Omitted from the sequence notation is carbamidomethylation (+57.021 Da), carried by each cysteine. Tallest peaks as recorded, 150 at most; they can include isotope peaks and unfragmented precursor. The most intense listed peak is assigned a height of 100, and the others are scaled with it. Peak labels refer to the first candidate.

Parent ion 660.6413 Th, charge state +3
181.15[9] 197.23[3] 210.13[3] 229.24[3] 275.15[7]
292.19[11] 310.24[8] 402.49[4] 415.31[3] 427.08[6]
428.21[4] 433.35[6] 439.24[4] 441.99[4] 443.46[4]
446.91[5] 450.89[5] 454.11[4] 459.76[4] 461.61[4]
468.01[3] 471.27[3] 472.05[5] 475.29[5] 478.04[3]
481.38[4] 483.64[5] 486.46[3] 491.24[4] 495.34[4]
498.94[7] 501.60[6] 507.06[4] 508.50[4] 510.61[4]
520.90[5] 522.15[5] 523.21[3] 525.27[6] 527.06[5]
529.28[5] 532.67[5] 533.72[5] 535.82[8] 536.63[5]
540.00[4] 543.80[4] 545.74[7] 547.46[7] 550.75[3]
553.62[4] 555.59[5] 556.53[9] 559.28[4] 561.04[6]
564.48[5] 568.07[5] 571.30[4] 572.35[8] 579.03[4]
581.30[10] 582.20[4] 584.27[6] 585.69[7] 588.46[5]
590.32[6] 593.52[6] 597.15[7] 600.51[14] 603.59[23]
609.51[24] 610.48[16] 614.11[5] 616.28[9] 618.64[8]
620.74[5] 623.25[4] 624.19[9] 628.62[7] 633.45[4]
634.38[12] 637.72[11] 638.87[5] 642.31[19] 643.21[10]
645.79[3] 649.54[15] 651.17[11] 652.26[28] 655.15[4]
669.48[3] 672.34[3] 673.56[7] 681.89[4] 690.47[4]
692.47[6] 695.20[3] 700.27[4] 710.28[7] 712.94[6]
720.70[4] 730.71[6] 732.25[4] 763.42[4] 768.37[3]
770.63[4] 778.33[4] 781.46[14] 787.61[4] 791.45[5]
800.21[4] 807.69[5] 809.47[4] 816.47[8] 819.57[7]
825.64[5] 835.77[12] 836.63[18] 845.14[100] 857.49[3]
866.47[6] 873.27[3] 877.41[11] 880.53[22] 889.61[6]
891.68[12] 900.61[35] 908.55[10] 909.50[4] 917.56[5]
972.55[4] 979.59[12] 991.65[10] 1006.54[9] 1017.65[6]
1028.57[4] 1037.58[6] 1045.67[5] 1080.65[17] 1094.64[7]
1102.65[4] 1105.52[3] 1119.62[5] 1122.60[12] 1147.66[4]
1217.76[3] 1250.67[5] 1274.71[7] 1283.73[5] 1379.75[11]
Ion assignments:
m/z 845.14: y17++
m/z 652.26: y6+
m/z 609.51: y11++
m/z 880.53: y8+
m/z 1080.65: y10+
m/z 600.51: b12++ or y11-H2O++
m/z 781.46: y7+
m/z 634.38: y6-H2O+
m/z 835.77: b17++ or y17-H2O++
m/z 979.59: y9+
m/z 292.19: b2+
m/z 637.72: y12++
m/z 908.55: b18-H2O++
m/z 816.47: y16++
m/z 310.24: y2+
m/z 1274.71: y12+
m/z 439.24: y3+
m/z 1217.76: y11+
Top candidate: YQGGDNAGHTVVEGGVEYK
Probability correct: 99%
Elemental formula: C85H126N24O31
Calculated monoisotopic mass: 1978.9021 Da
Mass error: -0.0 ppm
Matched intensity: 29%
Bonds covered: 11 of 18
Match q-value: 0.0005
Measured neutral mass: 1978.902 Da

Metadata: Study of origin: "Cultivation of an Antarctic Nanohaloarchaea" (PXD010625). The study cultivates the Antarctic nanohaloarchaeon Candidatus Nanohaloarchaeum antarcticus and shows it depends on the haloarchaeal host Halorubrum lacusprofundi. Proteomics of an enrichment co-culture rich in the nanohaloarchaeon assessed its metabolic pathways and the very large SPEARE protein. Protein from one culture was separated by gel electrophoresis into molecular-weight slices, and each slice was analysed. Experimental condition: run type: fraction series; organism: Candidatus Nanohaloarchaeum antarcticus with Halorubrum lacusprofundi (enrichment co-culture); material: cells (whole cell protein extract); extract: SDS-PAGE gel slice, in-gel trypsin digest; fraction: gel slice 175-315 kDa. The enzyme used for digestion was trypsin. MS/MS acquired on Orbitrap Fusion Lumos. MS2 resolution: low (0.5 m/z tolerance).